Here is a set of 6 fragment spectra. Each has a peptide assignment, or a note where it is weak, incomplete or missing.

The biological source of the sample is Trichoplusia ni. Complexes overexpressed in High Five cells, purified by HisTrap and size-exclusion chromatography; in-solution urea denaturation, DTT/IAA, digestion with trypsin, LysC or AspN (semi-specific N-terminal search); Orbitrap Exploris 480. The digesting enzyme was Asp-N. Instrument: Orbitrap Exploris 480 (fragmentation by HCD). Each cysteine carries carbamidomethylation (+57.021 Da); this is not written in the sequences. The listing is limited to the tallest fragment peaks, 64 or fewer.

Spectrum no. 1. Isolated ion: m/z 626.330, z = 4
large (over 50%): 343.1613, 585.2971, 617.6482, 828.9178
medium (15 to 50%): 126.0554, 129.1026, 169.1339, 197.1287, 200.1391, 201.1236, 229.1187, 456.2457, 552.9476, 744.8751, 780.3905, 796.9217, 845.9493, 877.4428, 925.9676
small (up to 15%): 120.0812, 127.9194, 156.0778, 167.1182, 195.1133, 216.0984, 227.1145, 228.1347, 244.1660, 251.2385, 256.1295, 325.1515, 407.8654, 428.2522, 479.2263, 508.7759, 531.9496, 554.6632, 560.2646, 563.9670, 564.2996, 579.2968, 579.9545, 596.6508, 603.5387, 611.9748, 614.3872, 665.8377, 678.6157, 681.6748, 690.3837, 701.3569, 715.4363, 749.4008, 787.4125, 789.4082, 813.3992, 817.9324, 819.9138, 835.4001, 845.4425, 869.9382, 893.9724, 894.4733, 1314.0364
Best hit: DLNIPVPPPASAANEPNAKRQRM[Oxidation]
Confidence in the match: 0.99
Explained intensity: 73%; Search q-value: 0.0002
What each peak is: 508.78: y8++, 665.84: y11++, 701.36: y12++, 744.88: y13++, 780.39: y14++, 828.92: y15++, 552.95: y15+++, 877.44: y16++, 585.30: y16+++, 925.97: y17++, 617.65: y17+++, 229.12: b2, 343.16: b3, 456.25: b4, 796.92: y15-CH4SO++, 819.91: y15-H2O++, 845.44: y16-CH4SO++, 893.97: y17-CH4SO++, 325.15: b3-H2O, 201.12: a2, 428.25: a4, 167.12: int PP-CO, 169.13: int PV-CO, 195.11: int PP, 197.13: int PV, 200.14: int AK, 228.13: int LN, 256.13: int PAS, 845.95: y16-CH4SO++ iso1, 894.47: y17-CH4SO++ iso1

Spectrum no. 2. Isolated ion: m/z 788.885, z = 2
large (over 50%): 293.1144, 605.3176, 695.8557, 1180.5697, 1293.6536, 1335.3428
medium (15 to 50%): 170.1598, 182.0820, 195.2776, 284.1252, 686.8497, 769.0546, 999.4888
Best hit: DAPLSTRSKFYEY
Confidence in the match: 0.90
Explained intensity: 58%; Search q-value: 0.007
What each peak is: 182.08: y1, 1180.57: y9, 1293.65: y10, 695.86: y11++, 284.13: b3, 293.11: y2-H2O, 686.85: y11-H2O++

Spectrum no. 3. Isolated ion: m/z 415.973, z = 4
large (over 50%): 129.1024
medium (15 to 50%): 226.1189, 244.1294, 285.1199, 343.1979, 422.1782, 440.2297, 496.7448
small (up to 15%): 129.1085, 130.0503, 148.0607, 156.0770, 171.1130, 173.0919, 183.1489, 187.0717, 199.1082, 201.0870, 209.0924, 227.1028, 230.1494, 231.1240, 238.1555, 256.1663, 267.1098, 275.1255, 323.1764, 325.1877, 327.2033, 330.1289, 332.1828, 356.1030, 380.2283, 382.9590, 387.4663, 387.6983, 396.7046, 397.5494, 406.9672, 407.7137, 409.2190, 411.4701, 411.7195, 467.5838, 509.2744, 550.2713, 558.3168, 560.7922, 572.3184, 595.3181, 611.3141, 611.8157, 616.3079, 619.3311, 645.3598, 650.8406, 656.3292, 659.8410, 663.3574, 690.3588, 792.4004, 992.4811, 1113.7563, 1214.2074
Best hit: DKVPTKAEEIKHHE
Confidence in the match: 0.99
Explained intensity: 60%; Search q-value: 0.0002
What each peak is: 148.06: y1, 285.12: y2, 422.18: y3, 550.27: y4, 663.36: y5, 332.18: y5++, 792.40: y6, 396.70: y6++, 992.48: y8, 496.74: y8++, 560.79: y9++, 611.31: y10++, 659.84: y11++, 440.23: y11+++, 244.13: b2, 343.20: b3, 130.05: y1-H2O, 267.11: y2-H2O, 323.18: y5-H2O++, 387.70: y6-H2O++, 650.84: y11-H2O++, 226.12: b2-H2O, 227.10: b2-NH3, 325.19: b3-H2O, 411.47: precursor-H2O++++, 411.72: precursor-NH3++++, 171.11: int PT-CO, 173.09: int AE-CO, 199.11: int PT, 201.09: int AE, 230.15: int TK, 275.13: int HH, 327.20: int PTK, 330.13: int AEE, 656.33: int PTKAEE, 611.82: y10++ iso1

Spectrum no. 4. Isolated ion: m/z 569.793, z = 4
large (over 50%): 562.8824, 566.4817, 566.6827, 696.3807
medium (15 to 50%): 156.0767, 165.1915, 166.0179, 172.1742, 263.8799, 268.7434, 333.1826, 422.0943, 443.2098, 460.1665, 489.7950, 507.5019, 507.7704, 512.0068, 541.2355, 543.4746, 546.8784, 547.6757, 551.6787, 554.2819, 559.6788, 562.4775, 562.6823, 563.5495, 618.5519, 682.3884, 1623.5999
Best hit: DGRPDKRKSHTLPSQGVSSSH
Confidence in the match: 0.60
What each peak is: 156.08: y1, 443.21: y9++, 541.24: b5, 696.38: b12++

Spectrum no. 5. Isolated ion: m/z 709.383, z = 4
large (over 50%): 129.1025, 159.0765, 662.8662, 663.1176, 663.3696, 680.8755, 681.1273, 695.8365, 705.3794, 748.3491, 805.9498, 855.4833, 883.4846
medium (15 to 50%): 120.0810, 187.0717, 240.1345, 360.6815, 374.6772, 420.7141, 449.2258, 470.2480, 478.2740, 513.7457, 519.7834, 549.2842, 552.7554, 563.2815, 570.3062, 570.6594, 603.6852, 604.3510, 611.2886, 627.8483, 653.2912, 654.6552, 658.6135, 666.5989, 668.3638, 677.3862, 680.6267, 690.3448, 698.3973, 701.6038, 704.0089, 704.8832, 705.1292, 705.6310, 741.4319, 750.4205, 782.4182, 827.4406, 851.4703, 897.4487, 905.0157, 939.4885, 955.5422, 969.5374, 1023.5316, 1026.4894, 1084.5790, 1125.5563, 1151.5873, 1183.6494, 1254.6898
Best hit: DAPKRDVDEVVEKVAVEKEKRTFF
Confidence in the match: 0.99
Explained intensity: 67%; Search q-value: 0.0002
What each peak is: 570.31: y4, 698.40: y5, 827.44: y6, 955.54: y7, 478.27: y7++, 1084.58: y8, 1183.65: y9, 1254.69: y10, 627.85: y10++, 677.39: y11++, 741.43: y12++, 805.95: y13++, 855.48: y14++, 570.66: y14+++, 905.02: y15++, 603.69: y15+++, 969.54: y16++, 883.48: y22+++, 662.87: y22++++, 680.63: y23++++, 187.07: b2, 782.42: b7, 897.45: b8, 449.23: b8++, 1026.49: b9, 513.75: b9++, 1125.56: b10, 563.28: b10++, 159.08: a2, 704.88: precursor-H2O++++, 705.13: precursor-NH3++++, 120.08: F immonium, 663.12: y22++++ iso1, 663.37: y22++++ iso2, 680.88: y23++++ iso1, 681.13: y23++++ iso2, 705.38: precursor-NH3++++ iso1, 705.63: precursor-NH3++++ iso2

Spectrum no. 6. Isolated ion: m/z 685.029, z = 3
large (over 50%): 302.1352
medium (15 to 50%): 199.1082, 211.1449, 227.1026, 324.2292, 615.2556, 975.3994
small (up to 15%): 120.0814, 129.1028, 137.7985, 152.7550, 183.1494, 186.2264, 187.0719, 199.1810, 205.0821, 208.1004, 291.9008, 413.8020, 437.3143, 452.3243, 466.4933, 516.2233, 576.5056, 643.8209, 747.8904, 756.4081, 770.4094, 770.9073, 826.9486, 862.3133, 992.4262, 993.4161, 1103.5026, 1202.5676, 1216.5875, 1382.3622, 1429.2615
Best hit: DAGYHASCLKPLLLLVPEG
Confidence in the match: 0.99
Explained intensity: 48%; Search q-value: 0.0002
What each peak is: 205.08: y2, 302.14: y3, 187.07: b2, 615.26: b6, 862.31: b8, 975.40: b9, 1103.50: b10, 770.41: b14++, 826.95: b15++, 324.23: int PLL, 437.31: int PLLL, 452.32: int LKPL, 770.91: b14++ iso1